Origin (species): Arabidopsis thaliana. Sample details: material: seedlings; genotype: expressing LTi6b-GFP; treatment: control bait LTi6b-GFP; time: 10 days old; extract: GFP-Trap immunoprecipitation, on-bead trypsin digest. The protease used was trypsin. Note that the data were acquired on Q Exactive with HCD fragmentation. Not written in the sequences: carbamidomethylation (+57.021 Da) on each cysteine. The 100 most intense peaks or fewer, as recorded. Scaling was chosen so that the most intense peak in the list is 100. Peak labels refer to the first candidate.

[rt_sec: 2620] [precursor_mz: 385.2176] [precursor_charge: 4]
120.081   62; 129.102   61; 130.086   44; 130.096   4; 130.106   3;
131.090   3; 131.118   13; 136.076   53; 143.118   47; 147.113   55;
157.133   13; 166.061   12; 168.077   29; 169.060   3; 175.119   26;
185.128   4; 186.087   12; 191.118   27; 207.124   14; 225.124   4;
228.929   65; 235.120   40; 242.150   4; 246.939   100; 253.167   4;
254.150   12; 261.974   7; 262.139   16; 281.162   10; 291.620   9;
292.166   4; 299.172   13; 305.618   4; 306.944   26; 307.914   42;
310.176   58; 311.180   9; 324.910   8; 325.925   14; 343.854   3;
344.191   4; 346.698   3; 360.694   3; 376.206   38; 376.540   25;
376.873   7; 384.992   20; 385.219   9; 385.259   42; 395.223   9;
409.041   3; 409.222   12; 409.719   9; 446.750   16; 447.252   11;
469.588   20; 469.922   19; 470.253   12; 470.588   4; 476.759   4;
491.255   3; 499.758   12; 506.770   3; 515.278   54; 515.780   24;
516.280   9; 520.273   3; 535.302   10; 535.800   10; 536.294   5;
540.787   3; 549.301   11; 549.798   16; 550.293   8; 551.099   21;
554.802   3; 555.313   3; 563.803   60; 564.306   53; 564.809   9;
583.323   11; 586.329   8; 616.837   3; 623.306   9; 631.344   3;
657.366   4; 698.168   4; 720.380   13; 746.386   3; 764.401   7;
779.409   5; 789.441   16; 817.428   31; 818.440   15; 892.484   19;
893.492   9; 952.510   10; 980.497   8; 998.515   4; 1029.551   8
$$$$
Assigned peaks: 147.113 (y1), 310.176 (y2), 623.306 (y5), 779.409 (y6), 892.484 (y7), 446.750 (y7^2), 1029.551 (y8), 515.278 (y8^2), 343.854 (y8^3), 563.803 (y9^2), 376.206 (y9^3), 242.150 (b2), 299.172 (b3), 129.102 (y1-H2O), 130.086 (y1-NH3), 292.166 (y2-H2O), 506.770 (y8-NH3^2), 554.802 (y9-H2O^2), 225.124 (b2-NH3), 281.162 (b3-H2O), 385.219 (precursor^4), 136.076 (Imm-Y), 130.106 (y1-H2O+i), 131.090 (y1-NH3+i), 311.180 (y2+i), 376.540 (y9^3+i), 376.873 (y9^3+2i), 447.252 (y7^2+i), 515.780 (y8^2+i), 516.280 (y8^2+2i), 564.306 (y9^2+i), 564.809 (y9^2+2i), 893.492 (y7+i)
Call: IQGIPHLRPSEYK [0.99]
Chemical formula: C70H112N20O19; Monoisotopic mass: 1536.8413 Da; Share of listed intensity explained: 40%; Bonds covered: 9 of 12; Observed mass: 1536.841 Da